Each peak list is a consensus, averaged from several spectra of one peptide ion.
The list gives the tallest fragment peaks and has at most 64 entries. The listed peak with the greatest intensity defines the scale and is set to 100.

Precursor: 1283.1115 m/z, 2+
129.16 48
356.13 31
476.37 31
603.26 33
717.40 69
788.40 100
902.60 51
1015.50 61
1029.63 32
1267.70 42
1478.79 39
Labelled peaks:
* 603.26 = y4
* 717.40 = y5
* 788.40 = y6
* 1478.79 = y11
First choice: LIGWGTSDAGEDYWLLANQWNR (toss-up, 60%)

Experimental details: Sample organism: Zea mays. Peptides were fragmented with HCD. Low-resolution MS/MS; allow 0.5 m/z on fragment masses.